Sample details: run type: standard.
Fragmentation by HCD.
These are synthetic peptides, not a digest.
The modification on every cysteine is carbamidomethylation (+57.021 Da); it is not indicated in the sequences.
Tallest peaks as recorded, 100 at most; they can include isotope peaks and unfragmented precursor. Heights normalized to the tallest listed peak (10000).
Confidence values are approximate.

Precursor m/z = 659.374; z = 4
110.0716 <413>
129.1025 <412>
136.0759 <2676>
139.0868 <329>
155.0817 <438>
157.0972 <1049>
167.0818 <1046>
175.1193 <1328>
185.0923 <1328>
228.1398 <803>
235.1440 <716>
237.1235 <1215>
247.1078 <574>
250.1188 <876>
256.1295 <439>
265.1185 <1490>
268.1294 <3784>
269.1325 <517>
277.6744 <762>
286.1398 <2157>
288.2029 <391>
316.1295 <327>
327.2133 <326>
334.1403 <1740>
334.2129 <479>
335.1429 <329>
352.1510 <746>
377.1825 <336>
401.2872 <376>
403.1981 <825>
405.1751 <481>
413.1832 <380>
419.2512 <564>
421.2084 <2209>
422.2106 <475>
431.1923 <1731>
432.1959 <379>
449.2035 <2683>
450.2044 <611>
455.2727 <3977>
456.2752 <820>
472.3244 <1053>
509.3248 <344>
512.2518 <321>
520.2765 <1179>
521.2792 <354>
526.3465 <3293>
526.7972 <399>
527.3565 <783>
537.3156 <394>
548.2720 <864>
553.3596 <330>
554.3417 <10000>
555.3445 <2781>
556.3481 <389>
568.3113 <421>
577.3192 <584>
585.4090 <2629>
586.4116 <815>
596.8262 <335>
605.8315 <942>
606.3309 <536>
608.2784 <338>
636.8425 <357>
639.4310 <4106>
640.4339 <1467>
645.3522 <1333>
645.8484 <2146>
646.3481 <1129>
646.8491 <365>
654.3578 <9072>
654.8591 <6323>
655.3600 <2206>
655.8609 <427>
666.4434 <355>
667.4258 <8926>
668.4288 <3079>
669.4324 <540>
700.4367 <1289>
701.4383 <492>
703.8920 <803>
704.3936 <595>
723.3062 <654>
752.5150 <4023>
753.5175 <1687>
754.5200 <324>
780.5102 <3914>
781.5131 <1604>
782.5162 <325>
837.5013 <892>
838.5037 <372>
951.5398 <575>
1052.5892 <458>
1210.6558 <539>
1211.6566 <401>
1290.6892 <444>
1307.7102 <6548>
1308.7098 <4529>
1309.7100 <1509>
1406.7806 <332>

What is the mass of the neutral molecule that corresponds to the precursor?
Result 2633.467 Da; calc: (m/z − 1.00728) × 4.

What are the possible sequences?
RVAQVIIPSTYVPGTTNHDIALLR
Match probability: 99%
Alternatives: none

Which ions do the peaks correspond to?
175.1193 -> y1, 288.2029 -> y2, 401.2872 -> y3, 472.3244 -> y4, 585.4090 -> y5, 700.4367 -> y6, 837.5013 -> y7, 419.2512 -> y7(2+), 951.5398 -> y8, 1052.5892 -> y9, 526.7972 -> y9(2+), 577.3192 -> y10(2+), 1210.6558 -> y11, 605.8315 -> y11(2+), 1307.7102 -> y12, 654.3578 -> y12(2+), 1406.7806 -> y13, 703.8920 -> y13(2+), 327.2133 -> b3, 455.2727 -> b4, 228.1398 -> b4(2+), 554.3417 -> b5, 277.6744 -> b5(2+), 667.4258 -> b6, 334.2129 -> b6(2+), 780.5102 -> b7, 568.3113 -> y10-18(2+), 596.8262 -> y11-18(2+), 1290.6892 -> y12-17, 645.3522 -> y12-18(2+), 645.8484 -> y12-17(2+), 537.3156 -> b5-17, 526.3465 -> a5, 639.4310 -> a6, 752.5150 -> a7, 155.0817 -> int. PG, 157.0972 -> int. PS-28, 167.0818 -> int. PS-18, 185.0923 -> int. PS, 237.1235 -> int. TY-28, 247.1078 -> int. TY-18, 256.1295 -> int. PGT, 265.1185 -> int. TY, 268.1294 -> int. PST-18, 286.1398 -> int. PST, 334.1403 -> int. STY-18, 352.1510 -> int. STY, 449.2035 -> int. PSTY, 548.2720 -> int. PSTYV, 608.2784 -> int. PGTTNH, 110.0716 -> imm. H, 136.0759 -> imm. Y, 269.1325 -> int. PST-18 iso1, 335.1429 -> int. STY-18 iso1, 450.2044 -> int. PSTY iso1, 456.2752 -> b4 iso1, 555.3445 -> b5 iso1, 556.3481 -> b5 iso2, 586.4116 -> y5 iso1, 606.3309 -> y11(2+) iso1, 640.4339 -> a6 iso1, 646.3481 -> y12-17(2+) iso1, 646.8491 -> y12-17(2+) iso2, 654.8591 -> y12(2+) iso1, 655.3600 -> y12(2+) iso2, 655.8609 -> y12(2+) iso3, 668.4288 -> b6 iso1, 669.4324 -> b6 iso2, 701.4383 -> y6 iso1, 704.3936 -> y13(2+) iso1, 753.5175 -> a7 iso1, 754.5200 -> a7 iso2, 781.5131 -> b7 iso1, 782.5162 -> b7 iso2, 838.5037 -> y7 iso1, 1211.6566 -> y11 iso1, 1308.7098 -> y12 iso1, 1309.7100 -> y12 iso2

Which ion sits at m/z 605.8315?
The peak at m/z 605.8315 is y11(2+): the last 11 residues (GTTNHDIALLR), charge 2+.

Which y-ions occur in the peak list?
y1, y2, y3, y4, y5, y6, y7, y8, y9, y10, y11, y12 and y13.

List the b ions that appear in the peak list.
b3, b4, b5, b6 and b7.